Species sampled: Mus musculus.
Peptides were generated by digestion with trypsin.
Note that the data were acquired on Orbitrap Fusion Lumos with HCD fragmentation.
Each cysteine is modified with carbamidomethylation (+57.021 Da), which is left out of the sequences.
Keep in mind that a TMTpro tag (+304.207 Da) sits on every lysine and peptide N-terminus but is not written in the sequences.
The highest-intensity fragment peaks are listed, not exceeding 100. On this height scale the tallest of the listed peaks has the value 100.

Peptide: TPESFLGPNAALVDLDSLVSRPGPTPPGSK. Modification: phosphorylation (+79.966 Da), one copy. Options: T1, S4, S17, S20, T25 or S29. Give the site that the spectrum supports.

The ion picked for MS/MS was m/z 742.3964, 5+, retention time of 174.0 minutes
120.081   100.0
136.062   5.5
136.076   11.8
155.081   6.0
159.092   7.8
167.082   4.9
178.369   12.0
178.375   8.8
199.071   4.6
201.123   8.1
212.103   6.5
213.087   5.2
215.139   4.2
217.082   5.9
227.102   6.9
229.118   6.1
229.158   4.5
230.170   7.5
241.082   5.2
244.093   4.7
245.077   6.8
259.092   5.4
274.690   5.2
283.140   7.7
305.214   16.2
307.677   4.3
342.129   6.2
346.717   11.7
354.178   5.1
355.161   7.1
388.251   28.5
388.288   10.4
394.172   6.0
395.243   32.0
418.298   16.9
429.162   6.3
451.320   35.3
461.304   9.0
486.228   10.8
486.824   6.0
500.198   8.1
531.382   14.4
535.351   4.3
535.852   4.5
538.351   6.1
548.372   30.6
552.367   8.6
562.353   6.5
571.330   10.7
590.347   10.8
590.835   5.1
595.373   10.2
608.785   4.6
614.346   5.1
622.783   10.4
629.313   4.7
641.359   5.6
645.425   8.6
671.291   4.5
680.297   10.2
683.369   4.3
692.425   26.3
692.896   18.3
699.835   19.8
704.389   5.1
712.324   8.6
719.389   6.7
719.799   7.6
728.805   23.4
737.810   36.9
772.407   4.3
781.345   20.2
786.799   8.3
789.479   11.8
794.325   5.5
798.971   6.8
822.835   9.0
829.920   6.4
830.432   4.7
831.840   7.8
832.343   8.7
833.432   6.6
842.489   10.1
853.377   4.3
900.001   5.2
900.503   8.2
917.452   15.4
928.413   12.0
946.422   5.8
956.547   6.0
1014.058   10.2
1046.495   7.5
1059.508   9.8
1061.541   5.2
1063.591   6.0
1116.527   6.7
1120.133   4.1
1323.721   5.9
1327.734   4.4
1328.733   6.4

Localized to T1: T[+79.9663]PESFLGPNAALVDLDSLVSRPGPTPPGSK. Looking at b1 at 486.228 and b3 at 712.324, the match is with T1, not with S4. There is a fit between b1 at 486.228, y14++ at 842.489 and y17++ at 1014.058 and T1, and none between b1 at 486.228, y14++ at 842.489 and y17++ at 1014.058 and S17. The evidence from b1 at 486.228, y11++ at 692.896 and y17++ at 1014.058 fits T1 and not S20.

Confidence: 99%
Ion assignments:
120.081,imm F
451.320,y1
395.243,y5++
692.425,y4
781.345,b4-H2O
692.896,y11++
305.214,intact tag
928.413,b5-H2O
789.479,y5
346.717,y4++
486.228,b1
571.330,y9++
1014.058,y17++
595.373,y3
842.489,y14++
1059.508,b6
712.324,b3
900.503,y15++ isotope
283.140,internal-PNA
798.971,y13++
1116.527,b7
538.351,y2
1063.591,y18++
956.547,y16++
946.422,b5
900.001,y15++
354.178,internal-PNAA
614.346,b3-H3PO4
1120.133,y19++